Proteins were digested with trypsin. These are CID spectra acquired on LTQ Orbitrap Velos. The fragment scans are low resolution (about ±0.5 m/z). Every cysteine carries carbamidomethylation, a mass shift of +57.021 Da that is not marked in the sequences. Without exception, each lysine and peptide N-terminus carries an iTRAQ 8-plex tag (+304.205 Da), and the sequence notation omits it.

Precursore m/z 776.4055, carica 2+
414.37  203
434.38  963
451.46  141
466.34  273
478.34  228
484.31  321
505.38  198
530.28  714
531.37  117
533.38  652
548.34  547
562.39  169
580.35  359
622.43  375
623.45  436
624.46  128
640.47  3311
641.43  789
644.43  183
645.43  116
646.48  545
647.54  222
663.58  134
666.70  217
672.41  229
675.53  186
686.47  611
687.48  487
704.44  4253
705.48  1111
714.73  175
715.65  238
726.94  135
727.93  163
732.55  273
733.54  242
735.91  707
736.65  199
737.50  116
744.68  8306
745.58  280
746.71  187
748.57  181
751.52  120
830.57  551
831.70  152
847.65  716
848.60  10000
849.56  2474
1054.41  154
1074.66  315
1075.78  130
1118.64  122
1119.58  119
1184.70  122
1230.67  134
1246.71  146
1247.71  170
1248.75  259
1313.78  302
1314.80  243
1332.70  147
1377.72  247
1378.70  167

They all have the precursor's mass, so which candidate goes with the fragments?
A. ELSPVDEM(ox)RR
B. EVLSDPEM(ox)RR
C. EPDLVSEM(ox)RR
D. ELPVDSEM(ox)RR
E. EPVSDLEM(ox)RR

Which one? B, EVLSDPEM(ox)RR.

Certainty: 99%
Annotation:
478.34: y3
704.44: y5
434.38: b1
533.38: b2
646.48: b3
733.54: b4
848.60: b5
1074.66: b7
1377.72: b9
686.47: y5-H2O
715.65: b4-H2O
830.57: b5-H2O
647.54: b3 isotope
831.70: b5-H2O isotope
849.56: b5 isotope
1075.78: b7 isotope
1378.70: b9 isotope